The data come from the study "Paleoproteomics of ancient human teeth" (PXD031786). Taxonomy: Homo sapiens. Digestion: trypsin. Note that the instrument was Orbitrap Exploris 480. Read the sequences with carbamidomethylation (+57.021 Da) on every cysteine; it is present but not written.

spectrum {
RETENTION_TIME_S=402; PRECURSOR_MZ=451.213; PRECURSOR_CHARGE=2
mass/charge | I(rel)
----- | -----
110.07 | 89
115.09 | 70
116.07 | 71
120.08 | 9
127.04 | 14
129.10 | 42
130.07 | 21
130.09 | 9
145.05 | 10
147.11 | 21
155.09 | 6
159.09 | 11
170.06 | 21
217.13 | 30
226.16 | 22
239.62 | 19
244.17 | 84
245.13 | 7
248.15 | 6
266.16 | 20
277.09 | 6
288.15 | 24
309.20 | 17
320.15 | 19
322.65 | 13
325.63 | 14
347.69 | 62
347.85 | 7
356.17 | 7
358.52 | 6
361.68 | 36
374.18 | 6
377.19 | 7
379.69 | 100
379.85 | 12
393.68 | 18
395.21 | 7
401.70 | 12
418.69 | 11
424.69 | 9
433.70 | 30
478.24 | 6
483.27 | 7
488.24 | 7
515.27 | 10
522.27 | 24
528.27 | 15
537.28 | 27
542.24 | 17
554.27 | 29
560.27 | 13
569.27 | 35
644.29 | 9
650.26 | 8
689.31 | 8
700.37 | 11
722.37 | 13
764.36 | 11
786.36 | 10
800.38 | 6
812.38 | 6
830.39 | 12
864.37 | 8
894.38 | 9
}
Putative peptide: HKEM[Oxidation]PFP, probability 0.99
Modifications: oxidation on M4 | Calculated mass: 900.4164 Da | Matched intensity: 25% | Backbone bonds with an ion: 6 of 6 | Cleavage: one end was not made by the enzyme | Order not shown by the fragments: none
Marked peaks:
110.07	Imm-H
116.07	y1
120.08	Imm-F
245.13	y2-H2O
248.15	b2-H2O
266.16	b2
320.15	b5++
374.18	y6-NH3++
377.19	b3-H2O
393.68	b6++
395.21	b3
478.24	b4-CH4SO
542.24	b4
700.37	y6-CH4SO
722.37	b6-CH4SO
764.36	y6
786.36	b6